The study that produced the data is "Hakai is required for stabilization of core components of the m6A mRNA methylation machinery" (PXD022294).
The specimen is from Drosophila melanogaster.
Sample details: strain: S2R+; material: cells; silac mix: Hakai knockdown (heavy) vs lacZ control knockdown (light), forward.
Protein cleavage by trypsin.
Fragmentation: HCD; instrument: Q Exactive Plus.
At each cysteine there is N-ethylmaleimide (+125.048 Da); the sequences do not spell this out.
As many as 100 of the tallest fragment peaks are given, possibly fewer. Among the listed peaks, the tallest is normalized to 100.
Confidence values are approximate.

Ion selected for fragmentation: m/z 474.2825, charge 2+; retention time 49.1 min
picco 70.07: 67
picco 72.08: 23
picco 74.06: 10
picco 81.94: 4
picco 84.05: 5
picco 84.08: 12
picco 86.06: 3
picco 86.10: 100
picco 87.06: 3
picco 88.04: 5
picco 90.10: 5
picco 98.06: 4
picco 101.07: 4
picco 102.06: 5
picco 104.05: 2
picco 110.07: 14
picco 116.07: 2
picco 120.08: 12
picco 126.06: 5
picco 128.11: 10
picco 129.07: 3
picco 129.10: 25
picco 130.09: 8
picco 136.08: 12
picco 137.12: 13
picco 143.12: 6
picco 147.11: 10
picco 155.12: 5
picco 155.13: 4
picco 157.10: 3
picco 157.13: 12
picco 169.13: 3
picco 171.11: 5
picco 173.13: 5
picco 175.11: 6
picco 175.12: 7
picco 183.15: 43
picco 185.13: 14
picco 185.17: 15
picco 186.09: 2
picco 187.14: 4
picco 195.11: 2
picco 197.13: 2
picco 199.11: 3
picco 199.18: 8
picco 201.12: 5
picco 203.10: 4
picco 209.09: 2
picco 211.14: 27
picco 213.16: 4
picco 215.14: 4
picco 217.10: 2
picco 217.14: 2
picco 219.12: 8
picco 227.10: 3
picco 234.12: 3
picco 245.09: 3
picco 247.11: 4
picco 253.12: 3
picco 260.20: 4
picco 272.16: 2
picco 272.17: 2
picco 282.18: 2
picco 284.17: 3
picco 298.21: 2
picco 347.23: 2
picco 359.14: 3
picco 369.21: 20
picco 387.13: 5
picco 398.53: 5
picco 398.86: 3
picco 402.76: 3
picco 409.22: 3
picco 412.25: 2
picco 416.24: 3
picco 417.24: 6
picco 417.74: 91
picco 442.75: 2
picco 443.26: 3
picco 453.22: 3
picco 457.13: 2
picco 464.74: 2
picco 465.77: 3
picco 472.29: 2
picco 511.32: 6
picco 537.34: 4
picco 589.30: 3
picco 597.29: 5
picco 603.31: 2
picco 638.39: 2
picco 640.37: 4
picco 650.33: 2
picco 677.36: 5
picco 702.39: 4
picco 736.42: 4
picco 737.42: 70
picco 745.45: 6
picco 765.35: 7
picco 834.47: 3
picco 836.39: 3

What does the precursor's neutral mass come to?
In daltons, 946.550, from (m/z − 1.00728) × 2.

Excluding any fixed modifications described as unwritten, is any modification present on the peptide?
Yes, the peptide carries a heavy SILAC label on R8.

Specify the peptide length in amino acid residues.
8 residues long.

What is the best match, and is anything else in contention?
1. LPPEVINR(+10)	99%

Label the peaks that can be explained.
imm. P at 70.07, imm. V at 72.08, imm. E-18 at 84.05, imm. L/I at 86.10, imm. N at 87.06, imm. E at 102.06, a2 at 183.15, y1 at 185.13, internal VI-28 at 185.17, internal PP at 195.11, internal PE-28 at 199.11, internal PE-18 at 209.09, b2 at 211.14, internal VI at 213.16, internal PE at 227.10, y6(2+) at 369.21, y3 at 412.25, y7(2+) at 417.74, prec-17(2+) at 465.77, y4 at 511.32, y5 at 640.37, y6 at 737.42, y7 at 834.47

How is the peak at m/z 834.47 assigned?
m/z: 834.47 | Ion: y7 | Description: the last 7 residues (PPEVINR), charge 1+